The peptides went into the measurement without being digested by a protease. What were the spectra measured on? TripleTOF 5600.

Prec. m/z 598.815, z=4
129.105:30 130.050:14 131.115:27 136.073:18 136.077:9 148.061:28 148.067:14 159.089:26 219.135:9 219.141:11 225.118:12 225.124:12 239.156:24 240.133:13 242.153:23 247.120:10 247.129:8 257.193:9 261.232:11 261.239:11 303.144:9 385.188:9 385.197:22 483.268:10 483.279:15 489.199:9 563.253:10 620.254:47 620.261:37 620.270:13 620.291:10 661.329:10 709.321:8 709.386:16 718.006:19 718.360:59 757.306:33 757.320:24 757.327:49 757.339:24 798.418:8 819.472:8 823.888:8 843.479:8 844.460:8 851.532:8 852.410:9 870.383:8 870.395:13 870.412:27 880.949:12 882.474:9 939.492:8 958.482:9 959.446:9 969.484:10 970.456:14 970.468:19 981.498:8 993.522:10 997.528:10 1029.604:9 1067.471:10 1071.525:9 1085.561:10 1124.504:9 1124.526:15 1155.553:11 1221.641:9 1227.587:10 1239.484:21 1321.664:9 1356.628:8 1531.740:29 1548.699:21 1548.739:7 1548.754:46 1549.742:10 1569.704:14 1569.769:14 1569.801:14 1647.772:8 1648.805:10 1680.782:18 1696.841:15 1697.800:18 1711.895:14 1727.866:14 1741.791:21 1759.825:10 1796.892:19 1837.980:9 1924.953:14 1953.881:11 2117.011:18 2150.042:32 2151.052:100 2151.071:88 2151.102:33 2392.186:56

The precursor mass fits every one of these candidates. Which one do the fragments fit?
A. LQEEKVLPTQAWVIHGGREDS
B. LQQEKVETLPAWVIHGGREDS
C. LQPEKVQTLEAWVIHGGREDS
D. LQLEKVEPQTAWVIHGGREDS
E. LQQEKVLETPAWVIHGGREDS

The answer is LQPEKVQTLEAWVIHGGREDS, option C.

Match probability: 99%
Matched peaks:
- imm W, 159.089
- b2-NH3, 225.124
- b2, 242.153
- y4-NH3, 489.199
- y5, 563.253
- y6, 620.261
- y7, 757.320
- y8-H2O, 852.410
- y8, 870.412
- y9, 969.484
- y10, 1155.553
- y14, 1569.769
- y15-NH3, 1680.782
- y15, 1697.800
- y16, 1796.892
- y17, 1924.953
- y19, 2151.071